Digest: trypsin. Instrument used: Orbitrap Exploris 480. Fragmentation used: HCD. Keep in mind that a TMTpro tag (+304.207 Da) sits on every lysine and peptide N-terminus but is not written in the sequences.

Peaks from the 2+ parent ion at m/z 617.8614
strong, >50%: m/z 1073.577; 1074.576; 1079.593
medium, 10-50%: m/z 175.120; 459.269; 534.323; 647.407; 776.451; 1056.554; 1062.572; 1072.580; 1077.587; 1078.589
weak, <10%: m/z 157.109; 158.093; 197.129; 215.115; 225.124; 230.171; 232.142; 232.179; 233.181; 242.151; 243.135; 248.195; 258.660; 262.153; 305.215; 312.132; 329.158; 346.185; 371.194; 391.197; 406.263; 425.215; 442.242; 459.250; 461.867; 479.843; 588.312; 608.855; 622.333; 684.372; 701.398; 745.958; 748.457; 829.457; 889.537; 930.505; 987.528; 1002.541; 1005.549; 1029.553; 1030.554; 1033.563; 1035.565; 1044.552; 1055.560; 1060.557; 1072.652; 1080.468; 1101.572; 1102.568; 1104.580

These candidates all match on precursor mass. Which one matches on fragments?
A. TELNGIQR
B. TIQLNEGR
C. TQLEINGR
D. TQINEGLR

Option C, TQLEINGR.

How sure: very high, 99%
Peak identities: 157.109: y(1)-H2O | 158.093: y(1)-NH3 | 175.120: y(1) | 215.115: y(2)-NH3 | 232.142: y(2) | 305.215: intact tag | 329.158: y(3)-NH3 | 346.185: y(3) | 371.194: QLE internal | 406.263: b(1) | 442.242: y(4)-NH3 | 459.269: y(4) | 534.323: b(2) | 588.312: y(5) | 608.855: precursor-H2O 2+ | 647.407: b(3) | 684.372: y(6)-NH3 | 701.398: y(6) | 748.457: a(4) | 776.451: b(4) | 829.457: y(7) | 889.537: b(5)